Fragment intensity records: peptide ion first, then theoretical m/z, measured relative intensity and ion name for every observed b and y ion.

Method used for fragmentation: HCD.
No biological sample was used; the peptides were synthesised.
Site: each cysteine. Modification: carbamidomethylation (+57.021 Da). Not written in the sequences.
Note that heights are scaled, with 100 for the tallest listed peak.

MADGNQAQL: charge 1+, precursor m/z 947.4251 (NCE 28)
203.085; 8.0 (b2)
260.160; 19.0 (y2)
318.112; 10.0 (b3)
331.198; 5.0 (y3)
375.133; 7.0 (b4)
459.256; 20.0 (y4)
489.176; 47.0 (b5)
573.299; 5.0 (y5)
617.235; 99.0 (b6)
630.321; 5.0 (y6)
688.272; 100.0 (b7)
745.348; 12.0 (y7)
816.331; 49.0 (b8)

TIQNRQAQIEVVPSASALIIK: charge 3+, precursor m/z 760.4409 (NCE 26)
147.113; 2.0 (y1)
187.144; 8.0 (y3++)
215.139; 5.0 (b2)
260.197; 1.0 (y2)
343.198; 1.0 (b3)
373.281; 2.0 (y3)
406.722; 1.0 (b7++)
450.282; 39.0 (y9++)
470.752; 15.0 (b8++)
499.816; 6.0 (y10++)
527.294; 18.0 (b9++)
591.815; 70.0 (b10++)
613.342; 1.0 (b5)
641.349; 37.0 (b11++)
644.434; 2.0 (y6)
690.883; 4.0 (b12++)
715.471; 2.0 (y7)
739.410; 3.0 (b13++)
741.400; 5.0 (b6)
802.503; 4.0 (y8)
812.437; 5.0 (b7)
899.556; 100.0 (y9)
940.496; 10.0 (b8)
969.063; 1.0 (y18++)
998.624; 12.0 (y10)
1033.092; 6.0 (y19++)
1053.580; 4.0 (b9)
1182.623; 6.0 (b10)
1226.735; 5.0 (y12)
1281.691; 6.0 (b11)
1339.820; 1.0 (y13)
1380.759; 11.0 (b12)

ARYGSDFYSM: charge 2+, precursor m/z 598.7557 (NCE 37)
150.058; 37.0 (y1)
228.146; 4.0 (b2)
237.090; 33.0 (y2)
391.209; 2.0 (b3)
400.154; 1.0 (y3)
535.262; 2.0 (b5)
650.289; 100.0 (b6)
797.358; 40.0 (b7)
960.421; 11.0 (b8)
1047.453; 3.0 (b9)

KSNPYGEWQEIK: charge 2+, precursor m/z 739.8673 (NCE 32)
147.113; 51.7 (y1)
216.134; 15.5 (b2)
260.197; 44.8 (y2)
330.177; 34.5 (b3)
389.239; 13.8 (y3)
427.230; 3.4 (b4)
481.722; 6.9 (b8++)
517.298; 13.8 (y4)
545.751; 3.4 (b9++)
575.282; 25.9 (y9++)
590.293; 6.9 (b5)
610.273; 10.3 (b10++)
632.304; 8.6 (y10++)
647.315; 3.4 (b6)
703.377; 31.0 (y5)
776.357; 19.0 (b7)
832.420; 8.6 (y6)
889.441; 43.1 (y7)
962.437; 13.8 (b8)
1052.505; 20.7 (y8)
1090.495; 15.5 (b9)
1149.557; 100.0 (y9)
1219.538; 41.4 (b10)
1263.600; 17.2 (y10)
1332.622; 15.5 (b11)
1350.632; 41.4 (y11)

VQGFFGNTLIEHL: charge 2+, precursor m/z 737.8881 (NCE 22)
228.134; 94.1 (b2)
269.161; 8.8 (y2)
285.156; 20.6 (b3)
398.203; 11.8 (y3)
432.224; 26.5 (b4)
511.287; 14.7 (y4)
579.293; 14.7 (b5)
624.325; 5.9 (y11++)
672.341; 8.8 (b12++)
688.354; 35.3 (y12++)
725.419; 5.9 (y6)
839.462; 5.9 (y7)
896.484; 44.1 (y8)
964.489; 5.9 (b9)
1043.552; 55.9 (y9)
1077.573; 2.9 (b10)
1190.620; 11.8 (y10)
1247.642; 100.0 (y11)

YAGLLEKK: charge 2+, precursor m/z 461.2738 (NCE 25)
147.113; 5.3 (y1)
235.108; 39.5 (b2)
275.208; 21.1 (y2)
292.129; 10.5 (b3)
344.224; 10.5 (y6++)
379.742; 10.5 (y7++)
404.250; 5.3 (y3)
405.213; 5.3 (b4)
517.334; 18.4 (y4)
630.419; 5.3 (y5)
647.340; 5.3 (b6)
687.440; 100.0 (y6)
758.477; 39.5 (y7)

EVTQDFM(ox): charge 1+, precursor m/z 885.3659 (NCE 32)
166.053; 100.0 (y1)
229.118; 26.0 (b2)
313.122; 96.0 (y2)
330.166; 9.0 (b3)
428.149; 21.0 (y3)
458.225; 9.0 (b4)
573.251; 11.0 (b5)
657.255; 17.0 (y5)